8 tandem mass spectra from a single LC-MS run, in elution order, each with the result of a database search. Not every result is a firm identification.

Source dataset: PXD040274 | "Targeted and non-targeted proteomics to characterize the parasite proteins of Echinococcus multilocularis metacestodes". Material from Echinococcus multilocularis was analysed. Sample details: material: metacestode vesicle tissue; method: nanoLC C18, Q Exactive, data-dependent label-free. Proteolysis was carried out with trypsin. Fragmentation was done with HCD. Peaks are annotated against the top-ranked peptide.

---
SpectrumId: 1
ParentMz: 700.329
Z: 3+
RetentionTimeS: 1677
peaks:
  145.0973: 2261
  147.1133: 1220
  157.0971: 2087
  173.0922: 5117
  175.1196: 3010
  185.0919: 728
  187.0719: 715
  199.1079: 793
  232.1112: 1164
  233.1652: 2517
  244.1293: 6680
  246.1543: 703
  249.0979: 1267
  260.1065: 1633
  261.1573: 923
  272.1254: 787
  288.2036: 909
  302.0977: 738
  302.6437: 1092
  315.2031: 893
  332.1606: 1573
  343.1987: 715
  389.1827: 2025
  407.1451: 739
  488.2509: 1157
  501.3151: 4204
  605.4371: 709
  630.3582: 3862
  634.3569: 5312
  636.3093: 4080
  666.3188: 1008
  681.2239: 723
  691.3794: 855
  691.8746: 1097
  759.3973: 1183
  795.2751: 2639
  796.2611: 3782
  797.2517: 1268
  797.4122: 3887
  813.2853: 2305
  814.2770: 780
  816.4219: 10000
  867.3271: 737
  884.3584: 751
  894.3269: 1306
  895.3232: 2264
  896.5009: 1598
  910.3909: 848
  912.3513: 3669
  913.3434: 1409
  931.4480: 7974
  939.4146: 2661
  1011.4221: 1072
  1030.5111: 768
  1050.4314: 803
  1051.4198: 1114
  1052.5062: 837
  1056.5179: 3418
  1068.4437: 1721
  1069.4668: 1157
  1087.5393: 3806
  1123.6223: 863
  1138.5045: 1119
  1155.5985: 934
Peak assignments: 175.1196 y1 | 249.0979 b2-NH3 | 288.2036 y2 | 302.0977 int N(deam)GE | 407.1451 b7 2+ | 501.3151 y5 | 630.3582 y6 | 759.3973 y7 | 795.2751 b7-H2O | 796.2611 b7-NH3 | 813.2853 b7 | 816.4219 y8 | 884.3584 a8 | 895.3232 b8-NH3 | 912.3513 b8 | 1011.4221 b9 | 1050.4314 b10-H2O | 1051.4198 b10-NH3 | 1068.4437 b10
Suggested sequence: QHMN(deam)GEDVVGVNGEEGGVLR isolated at M+2
Match confidence: good
Monoisotopic mass: 2095.9593 Da; Explained intensity: 35%; Protein match: Nuclease sensitive element binding protein (EmuJ_000490500, A0A068Y5S9); Species: Echinococcus multilocularis

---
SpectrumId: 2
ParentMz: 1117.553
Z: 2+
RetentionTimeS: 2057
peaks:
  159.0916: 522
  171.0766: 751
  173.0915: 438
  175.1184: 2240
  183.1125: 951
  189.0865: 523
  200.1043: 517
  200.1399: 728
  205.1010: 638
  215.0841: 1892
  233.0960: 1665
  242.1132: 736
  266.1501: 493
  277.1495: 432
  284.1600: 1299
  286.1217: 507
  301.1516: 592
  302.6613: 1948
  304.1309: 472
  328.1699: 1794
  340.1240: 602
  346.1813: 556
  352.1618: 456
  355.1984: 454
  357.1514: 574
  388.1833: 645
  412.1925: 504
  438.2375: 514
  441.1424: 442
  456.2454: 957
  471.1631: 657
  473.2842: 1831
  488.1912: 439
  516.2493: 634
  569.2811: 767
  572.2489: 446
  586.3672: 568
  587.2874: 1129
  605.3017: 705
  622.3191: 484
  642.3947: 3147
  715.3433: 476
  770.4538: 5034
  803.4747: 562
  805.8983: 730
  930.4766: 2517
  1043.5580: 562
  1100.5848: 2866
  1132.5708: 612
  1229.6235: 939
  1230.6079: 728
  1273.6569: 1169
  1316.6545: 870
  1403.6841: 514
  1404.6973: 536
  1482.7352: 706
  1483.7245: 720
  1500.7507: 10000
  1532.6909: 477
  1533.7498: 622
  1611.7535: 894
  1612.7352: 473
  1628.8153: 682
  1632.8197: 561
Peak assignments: 171.0766 int ST-H2O | 173.0915 int TA | 175.1184 y1 | 189.0865 int ST | 200.1043 int AQ | 205.1010 a2 | 215.0841 b2-H2O | 233.0960 b2 | 301.1516 int TAQ | 328.1699 b3-H2O | 346.1813 b3 | 355.1984 int PSLG | 388.1833 int STAQ | 473.2842 y4 | 516.2493 b5-H2O | 586.3672 y5 | 587.2874 b6-H2O | 605.3017 b6 | 715.3433 b7-H2O | 770.4538 y7 | 805.8983 y15-H2O 2+ | 930.4766 y8 | 1043.5580 y9 | 1100.5848 y10 | 1229.6235 y11 | 1316.6545 y12 | 1403.6841 y13 | 1404.6973 y13 iso1 | 1482.7352 y14-H2O | 1483.7245 y14-NH3 | 1500.7507 y14 | 1611.7535 y15-NH3 | 1628.8153 y15
Suggested sequence: MTLSTAQPSSEGLC(cam)PSLGLQR isolated at M+1
Match confidence: firm
Monoisotopic mass: 2232.0879 Da; Explained intensity: 66%; Protein match: Protein F37C4.5 (A0A068YA85); Species: Echinococcus multilocularis

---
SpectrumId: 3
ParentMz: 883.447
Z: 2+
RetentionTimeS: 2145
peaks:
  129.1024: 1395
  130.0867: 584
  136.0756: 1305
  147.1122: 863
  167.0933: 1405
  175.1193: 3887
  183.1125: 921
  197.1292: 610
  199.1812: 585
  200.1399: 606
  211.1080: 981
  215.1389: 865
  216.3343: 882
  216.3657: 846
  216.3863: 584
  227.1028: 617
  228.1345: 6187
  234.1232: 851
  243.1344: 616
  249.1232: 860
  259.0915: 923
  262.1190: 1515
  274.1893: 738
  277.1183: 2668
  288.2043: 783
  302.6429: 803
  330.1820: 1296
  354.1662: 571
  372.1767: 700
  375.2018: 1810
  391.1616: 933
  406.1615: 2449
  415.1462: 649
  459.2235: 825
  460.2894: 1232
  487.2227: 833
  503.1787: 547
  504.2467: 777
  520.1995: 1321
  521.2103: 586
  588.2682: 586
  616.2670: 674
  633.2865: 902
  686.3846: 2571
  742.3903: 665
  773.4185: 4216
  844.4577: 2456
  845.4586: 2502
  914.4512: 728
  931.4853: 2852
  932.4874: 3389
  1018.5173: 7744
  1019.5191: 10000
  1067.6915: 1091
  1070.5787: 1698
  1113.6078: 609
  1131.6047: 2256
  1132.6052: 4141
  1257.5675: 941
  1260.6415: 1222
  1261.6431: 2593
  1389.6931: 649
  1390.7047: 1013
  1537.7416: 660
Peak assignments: 175.1193 y1 | 200.1399 a2 | 211.1080 b2-NH3 | 215.1389 int EI-CO | 227.1028 int PE | 228.1345 b2 | 234.1232 int NF-CO | 243.1344 int EI | 249.1232 int FE-CO | 259.0915 int EE | 262.1190 int NF | 274.1893 y2 | 277.1183 int FE | 354.1662 int EEI-H2O | 372.1767 int EEI | 375.2018 b3 | 391.1616 int NFE | 406.1615 int FEE | 460.2894 y4 | 487.2227 b4-NH3 | 504.2467 b4 | 616.2670 b5-NH3 | 633.2865 b5 | 686.3846 y6 | 773.4185 y7 | 844.4577 y8 | 845.4586 y8 iso1 | 914.4512 y9-NH3 | 931.4853 y9 | 932.4874 y9 iso1 | 1018.5173 y10 | 1019.5191 y10 iso1 | 1131.6047 y11 | 1132.6052 y11 iso1 | 1260.6415 y12 | 1261.6431 y12 iso1 | 1389.6931 y13 | 1390.7047 y13 iso1
Suggested sequence: LNFEEISSASPESVVR isolated at M+2
Match confidence: firm
Monoisotopic mass: 1762.8737 Da; Explained intensity: 78%; Protein match: Ran GTPase activating protein 1 (EmuJ_000100600, A0A087VY63); Species: Echinococcus multilocularis

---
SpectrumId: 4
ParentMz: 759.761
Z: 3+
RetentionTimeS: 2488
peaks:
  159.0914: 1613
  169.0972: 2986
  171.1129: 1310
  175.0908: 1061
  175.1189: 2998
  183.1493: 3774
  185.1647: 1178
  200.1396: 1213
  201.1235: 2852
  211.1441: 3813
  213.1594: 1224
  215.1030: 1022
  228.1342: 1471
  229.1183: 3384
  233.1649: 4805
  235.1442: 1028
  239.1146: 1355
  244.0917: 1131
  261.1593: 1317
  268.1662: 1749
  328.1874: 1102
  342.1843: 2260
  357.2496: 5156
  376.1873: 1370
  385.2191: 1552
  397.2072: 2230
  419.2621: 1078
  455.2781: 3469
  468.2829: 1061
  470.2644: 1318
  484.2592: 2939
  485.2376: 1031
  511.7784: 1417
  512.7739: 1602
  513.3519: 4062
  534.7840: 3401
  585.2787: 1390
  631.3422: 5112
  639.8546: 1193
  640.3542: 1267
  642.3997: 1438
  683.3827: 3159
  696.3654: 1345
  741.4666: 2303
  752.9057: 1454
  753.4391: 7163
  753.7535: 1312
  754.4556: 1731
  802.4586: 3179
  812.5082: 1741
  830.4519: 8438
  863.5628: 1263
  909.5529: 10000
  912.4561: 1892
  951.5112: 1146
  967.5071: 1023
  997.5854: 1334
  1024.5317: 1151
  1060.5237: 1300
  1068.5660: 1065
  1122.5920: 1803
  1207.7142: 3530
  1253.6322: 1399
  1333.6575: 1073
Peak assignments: 228.1342 int VAG | 268.1662 int PAV | 328.1874 int LDV | 342.1843 int PLM | 357.2496 y3 | 385.2191 b3 | 397.2072 int PAVE | 468.2829 y4-H2O | 484.2592 b9 2+ | 534.7840 b10 2+ | 631.3422 b12-NH3 2+ | 639.8546 b12 2+ | 640.3542 b12 2+ iso1 | 683.3827 b7 | 696.3654 b13-H2O 2+ | 752.9057 b14-H2O 2+ | 802.4586 a8 | 830.4519 b8 | 951.5112 b18-NH3 2+ | 967.5071 b9 | 997.5854 y9 | 1068.5660 b10 | 1207.7142 y11
Suggested sequence: RLDVAGAFHTPLMLPAVEPLK isolated at M+2
Match confidence: good
Monoisotopic mass: 2274.2558 Da; Explained intensity: 38%; Protein match: Malonyl coenzyme A acyl carrier protein transacylase (EmuJ_000839400, A0A068Y7M9); Species: Echinococcus multilocularis

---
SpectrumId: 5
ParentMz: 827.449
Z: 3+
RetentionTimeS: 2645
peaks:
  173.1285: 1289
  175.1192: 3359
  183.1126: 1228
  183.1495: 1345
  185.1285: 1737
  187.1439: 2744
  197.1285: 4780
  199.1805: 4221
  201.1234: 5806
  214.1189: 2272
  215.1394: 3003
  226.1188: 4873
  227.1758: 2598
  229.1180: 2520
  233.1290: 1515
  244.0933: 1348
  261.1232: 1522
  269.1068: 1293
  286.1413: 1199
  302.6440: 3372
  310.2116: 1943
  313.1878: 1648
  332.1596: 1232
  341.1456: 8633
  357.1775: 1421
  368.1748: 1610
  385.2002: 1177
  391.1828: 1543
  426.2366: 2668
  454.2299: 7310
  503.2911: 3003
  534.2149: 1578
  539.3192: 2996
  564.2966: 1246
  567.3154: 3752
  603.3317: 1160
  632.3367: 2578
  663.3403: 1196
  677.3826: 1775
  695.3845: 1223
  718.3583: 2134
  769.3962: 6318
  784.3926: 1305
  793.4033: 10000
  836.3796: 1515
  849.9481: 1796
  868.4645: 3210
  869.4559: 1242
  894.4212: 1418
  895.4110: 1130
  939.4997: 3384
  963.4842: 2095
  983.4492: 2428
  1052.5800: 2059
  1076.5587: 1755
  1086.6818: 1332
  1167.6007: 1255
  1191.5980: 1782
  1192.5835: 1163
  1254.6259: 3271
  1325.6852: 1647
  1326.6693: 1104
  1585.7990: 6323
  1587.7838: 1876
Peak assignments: 173.1285 int SI-CO | 175.1192 y1 | 183.1126 int SI-H2O | 185.1285 int LA | 187.1439 a2 | 197.1285 b2-H2O | 199.1805 int LL-CO | 201.1234 int SI | 215.1394 b2 | 226.1188 int PQ | 227.1758 int LL | 229.1180 int DL | 233.1290 int PY-CO | 244.0933 int QD | 261.1232 int PY | 310.2116 b3-H2O | 332.1596 int PYA | 341.1456 int PQD | 357.1775 int QDL | 385.2002 y6 2+ | 454.2299 int IPQD | 503.2911 y4 | 567.3154 int PQDLL | 632.3367 y5 | 663.3403 y12 2+ | 769.3962 y6 | 784.3926 y14-H2O 2+ | 793.4033 y14 2+ | 849.9481 y15 2+ | 868.4645 y7 | 939.4997 y8 | 1052.5800 y9 | 1076.5587 y19 2+ | 1167.6007 y10 | 1325.6852 y12 | 1585.7990 y14
Suggested sequence: ITIPQDLLPYASDLAVHESIQR isolated at M+1
Match confidence: firm
Monoisotopic mass: 2478.3118 Da; Explained intensity: 70%; Protein match: Fragile X mental retardation syndrome (EmuJ_000524600, A0A068Y0H2); Species: Echinococcus multilocularis

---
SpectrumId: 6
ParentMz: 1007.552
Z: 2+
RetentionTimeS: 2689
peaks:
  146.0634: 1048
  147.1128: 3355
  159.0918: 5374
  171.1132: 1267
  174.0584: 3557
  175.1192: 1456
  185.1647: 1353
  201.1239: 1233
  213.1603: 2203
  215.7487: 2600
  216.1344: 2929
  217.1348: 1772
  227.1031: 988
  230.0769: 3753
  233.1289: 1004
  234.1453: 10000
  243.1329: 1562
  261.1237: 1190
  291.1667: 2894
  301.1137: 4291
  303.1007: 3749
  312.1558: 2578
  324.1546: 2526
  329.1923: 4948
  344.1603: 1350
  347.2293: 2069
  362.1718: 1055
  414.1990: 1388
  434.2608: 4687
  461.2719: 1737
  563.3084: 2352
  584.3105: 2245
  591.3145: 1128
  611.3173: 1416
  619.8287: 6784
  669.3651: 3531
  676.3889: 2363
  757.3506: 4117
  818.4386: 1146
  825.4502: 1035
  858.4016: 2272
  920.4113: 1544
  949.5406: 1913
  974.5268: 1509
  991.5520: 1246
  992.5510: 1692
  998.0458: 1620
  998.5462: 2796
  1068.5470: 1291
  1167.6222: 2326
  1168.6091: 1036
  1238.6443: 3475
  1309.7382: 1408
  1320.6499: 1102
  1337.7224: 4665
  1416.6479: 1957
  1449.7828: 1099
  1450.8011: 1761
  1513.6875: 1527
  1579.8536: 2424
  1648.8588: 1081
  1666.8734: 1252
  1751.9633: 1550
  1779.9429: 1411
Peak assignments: 147.1128 y1 | 171.1132 int VA | 185.1647 int IV-CO | 201.1239 int LS | 213.1603 int IV | 216.1344 y2-H2O | 230.0769 b2 | 234.1453 y2 | 243.1329 int LE | 301.1137 b3 | 347.2293 y3 | 414.1990 b4 | 434.2608 y4 | 563.3084 y5 | 584.3105 b11 2+ | 611.3173 b12-NH3 2+ | 619.8287 b12 2+ | 669.3651 b13 2+ | 676.3889 y6 | 858.4016 b8 | 949.5406 y18 2+ | 998.0458 parent-H2O 2+ | 998.5462 parent-NH3 2+ | 1068.5470 b10 | 1167.6222 b11 | 1238.6443 b12 | 1337.7224 b13 | 1450.8011 b14 | 1579.8536 b15 | 1648.8588 b16-H2O | 1666.8734 b16 | 1751.9633 a17 | 1779.9429 b17
Suggested sequence: DNALSNSRPIVAVLESISK isolated at M+1
Match confidence: firm
Monoisotopic mass: 2012.0902 Da; Explained intensity: 59%; Protein match: Fimbrin (EmuJ_000786800, A0A068Y664); Species: Echinococcus multilocularis

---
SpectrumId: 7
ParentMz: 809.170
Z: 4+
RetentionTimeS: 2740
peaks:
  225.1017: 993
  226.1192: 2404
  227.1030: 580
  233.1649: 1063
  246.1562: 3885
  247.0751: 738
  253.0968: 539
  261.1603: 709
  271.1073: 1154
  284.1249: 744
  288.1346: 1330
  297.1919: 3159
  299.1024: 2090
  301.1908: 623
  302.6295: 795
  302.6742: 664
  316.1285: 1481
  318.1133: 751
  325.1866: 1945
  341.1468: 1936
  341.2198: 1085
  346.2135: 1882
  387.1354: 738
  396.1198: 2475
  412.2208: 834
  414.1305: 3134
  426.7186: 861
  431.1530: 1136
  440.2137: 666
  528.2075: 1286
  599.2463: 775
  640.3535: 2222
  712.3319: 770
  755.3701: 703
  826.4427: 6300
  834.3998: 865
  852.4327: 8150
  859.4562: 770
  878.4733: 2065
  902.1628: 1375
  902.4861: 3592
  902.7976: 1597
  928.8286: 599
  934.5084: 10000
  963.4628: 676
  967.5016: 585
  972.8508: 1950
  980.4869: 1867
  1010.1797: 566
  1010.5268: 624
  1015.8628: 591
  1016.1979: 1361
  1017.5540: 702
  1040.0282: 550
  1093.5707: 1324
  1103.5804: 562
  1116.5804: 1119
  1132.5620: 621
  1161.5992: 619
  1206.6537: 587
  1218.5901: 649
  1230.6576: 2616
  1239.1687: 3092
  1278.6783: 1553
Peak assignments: 226.1192 int PAG | 246.1562 y2 | 284.1249 int DPA | 288.1346 a2 | 316.1285 b2 | 325.1866 int PAGV | 341.1468 int DPAG | 431.1530 b3 | 528.2075 b4 | 599.2463 b5 | 826.4427 y22 3+ | 859.4562 y23 3+ | 878.4733 y24 3+ | 902.1628 y25 3+ | 934.5084 y26 3+ | 972.8508 y27 3+ | 1015.8628 y28 3+ | 1016.1979 y28 3+ iso1 | 1017.5540 y9 | 1230.6576 y22-NH3 2+ | 1239.1687 y22 2+
Suggested sequence: WEDPAGVPVSVFMFGGRRPEGIPLVYEAR isolated at M+2
Match confidence: tentative

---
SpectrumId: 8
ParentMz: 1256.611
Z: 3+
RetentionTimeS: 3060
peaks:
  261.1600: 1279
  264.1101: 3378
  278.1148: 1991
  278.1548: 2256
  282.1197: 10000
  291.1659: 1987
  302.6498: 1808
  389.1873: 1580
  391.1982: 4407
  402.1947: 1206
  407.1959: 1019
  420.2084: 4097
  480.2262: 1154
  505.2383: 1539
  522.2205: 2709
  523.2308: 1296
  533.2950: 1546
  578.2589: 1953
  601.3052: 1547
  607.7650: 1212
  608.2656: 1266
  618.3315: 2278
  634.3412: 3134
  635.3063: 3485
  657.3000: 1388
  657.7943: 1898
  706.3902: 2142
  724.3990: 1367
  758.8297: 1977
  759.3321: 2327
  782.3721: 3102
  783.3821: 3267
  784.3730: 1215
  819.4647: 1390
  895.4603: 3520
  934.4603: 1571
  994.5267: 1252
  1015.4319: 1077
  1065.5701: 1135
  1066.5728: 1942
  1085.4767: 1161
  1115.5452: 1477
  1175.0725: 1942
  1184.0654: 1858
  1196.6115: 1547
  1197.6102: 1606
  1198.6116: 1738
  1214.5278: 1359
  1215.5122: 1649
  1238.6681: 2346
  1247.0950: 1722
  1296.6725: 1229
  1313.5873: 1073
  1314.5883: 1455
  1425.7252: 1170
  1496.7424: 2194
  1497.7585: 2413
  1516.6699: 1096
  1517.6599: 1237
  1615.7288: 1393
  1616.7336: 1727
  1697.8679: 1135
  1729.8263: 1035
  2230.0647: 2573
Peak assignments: 391.1982 b3 | 505.2383 b4 | 578.2589 y5 | 601.3052 b5-NH3 | 618.3315 b5 | 934.4603 y9
Suggested sequence: NLYNLFVDLDC(cam)LQVEIN(deam)PLGEKEDGSLVNMDAK isolated at M+1
Match confidence: speculative
Alternative assignments: NLYNLFVDLDC(cam)LQ(deam)VEINPLGEKEDGSLVNMDAK isolated at M+1 (speculative); NLYNLFVDLDC(cam)LQVEINPLGEKEDGSLVNMDAK isolated at M+2 (speculative)